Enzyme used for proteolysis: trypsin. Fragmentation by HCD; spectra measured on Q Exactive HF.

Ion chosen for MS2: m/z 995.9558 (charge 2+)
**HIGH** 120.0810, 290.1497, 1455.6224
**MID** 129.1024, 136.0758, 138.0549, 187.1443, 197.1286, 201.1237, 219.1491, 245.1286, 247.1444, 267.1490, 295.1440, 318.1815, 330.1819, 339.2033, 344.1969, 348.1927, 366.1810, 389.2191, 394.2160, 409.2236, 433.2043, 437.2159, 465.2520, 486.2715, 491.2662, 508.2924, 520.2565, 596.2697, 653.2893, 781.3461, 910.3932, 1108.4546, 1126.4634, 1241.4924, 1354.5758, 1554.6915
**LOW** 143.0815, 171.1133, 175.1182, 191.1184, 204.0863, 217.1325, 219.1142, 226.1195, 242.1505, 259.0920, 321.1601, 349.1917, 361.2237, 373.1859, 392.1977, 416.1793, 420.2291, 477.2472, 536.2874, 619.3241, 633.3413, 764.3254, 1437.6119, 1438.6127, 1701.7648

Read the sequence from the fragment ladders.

Precursor m/z 995.9558, charge 2+, neutral mass 1989.897 Da.

y ladder as read from the C-terminus, with water plus a proton (19.018) as the base:
y(n) 433.2043: +414.1865 = a gap that this step does not resolve
y(n) 596.2697: +163.0654 = Y
y(n) 653.2893: +57.0196 = G
y(n) 781.3461: +128.0568 = Q
y(n) 910.3932: +129.0471 = E
y(n) 1126.4634: +216.0702 = a gap that could be D + T, or E + S
y(n) 1241.4924: +115.0290 = D
y(n) 1354.5758: +113.0834 = L/I
y(n) 1455.6224: +101.0466 = T
y(n) 1554.6915: +99.0691 = V
y(n) 1701.7648: +147.0733 = F
What is left from the last y ion to MH+: 289.14 = a gap that this step does not resolve

b series, N-terminal end first, starting from the mass of a proton (1.007):
b2 143.0815: +142.0742 = a mass that would fit A + A
b3 290.1497: +147.0682 = F
b4 437.2159: +147.0662 = F
b5 536.2874: +99.0715 = V

These singly charged ions give only part of the sequence: [142.0742 Da]FFVTLD[216.0702 Da]EQGY[414.1865 Da]. I and L are not distinguished.

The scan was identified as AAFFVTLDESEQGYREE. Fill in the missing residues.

AA accounts for the 142.0742 gap (calc. 142.074).
ES accounts for the 216.0702 gap (calc. 216.075).
REE accounts for the 414.1865 gap (calc. 414.186).
Calculated mass 1989.896 Da; observed 1989.897 Da.

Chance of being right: 0.99
Assignments: imm(F) at 120.0810 | imm(Y) at 136.0758 | b2 at 143.0815 | internal-AF-CO at 191.1184 | internal-VT at 201.1237 | internal-AF at 219.1142 | internal-FV-CO at 219.1491 | internal-FV at 247.1444 | y2-H2O at 259.0920 | internal-FF-CO at 267.1490 | b3 at 290.1497 | internal-FF at 295.1440 | internal-FVT-H2O at 330.1819 | internal-FVT at 348.1927 | internal-AFF at 366.1810 | a4 at 409.2236 | y3-NH3 at 416.1793 | y3 at 433.2043 | b4 at 437.2159 | internal-AFFV at 465.2520 | a5 at 508.2924 | b5 at 536.2874 | y4 at 596.2697 | b6-H2O at 619.3241 | y5 at 653.2893 | y6-NH3 at 764.3254 | y6 at 781.3461 | y7 at 910.3932 | y9-H2O at 1108.4546 | y9 at 1126.4634 | y10 at 1241.4924 | y11 at 1354.5758 | y12-H2O at 1437.6119 | y12-H2O 13C at 1438.6127 | y12 at 1455.6224 | y13 at 1554.6915 | y14 at 1701.7648